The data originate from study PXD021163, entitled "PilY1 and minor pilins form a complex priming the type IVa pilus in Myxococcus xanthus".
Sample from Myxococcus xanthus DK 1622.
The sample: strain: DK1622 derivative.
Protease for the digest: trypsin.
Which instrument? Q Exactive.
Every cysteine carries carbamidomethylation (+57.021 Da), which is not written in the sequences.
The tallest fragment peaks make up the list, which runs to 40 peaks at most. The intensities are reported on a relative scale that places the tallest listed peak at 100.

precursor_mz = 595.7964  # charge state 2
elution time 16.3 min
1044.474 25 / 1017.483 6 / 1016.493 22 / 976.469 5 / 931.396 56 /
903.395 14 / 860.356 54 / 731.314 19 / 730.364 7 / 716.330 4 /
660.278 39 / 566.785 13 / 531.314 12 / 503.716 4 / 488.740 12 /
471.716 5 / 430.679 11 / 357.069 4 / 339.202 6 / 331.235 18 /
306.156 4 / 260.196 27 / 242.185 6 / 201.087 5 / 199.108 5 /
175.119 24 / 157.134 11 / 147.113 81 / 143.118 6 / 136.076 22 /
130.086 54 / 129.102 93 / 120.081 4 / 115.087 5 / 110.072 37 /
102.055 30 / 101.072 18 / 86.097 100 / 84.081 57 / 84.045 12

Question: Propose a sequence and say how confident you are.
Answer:
1. RMEAGDAEALK, probability 99%

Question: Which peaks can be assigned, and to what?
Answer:
immonium E-H2O	84.045
immonium K-NH3	84.081
immonium L/I	86.097
immonium E	102.055
y1-H2O	129.102
y1-NH3	130.086
y1	147.113
internal EA	201.087
y2-H2O	242.185
y2	260.196
y3	331.235
b8(2+)	430.679
y5	531.314
b6	660.278
b7	731.314
b8	860.356
a9	903.395
b9	931.396
b10	1044.474

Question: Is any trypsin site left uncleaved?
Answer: The peptide has 1, after R1.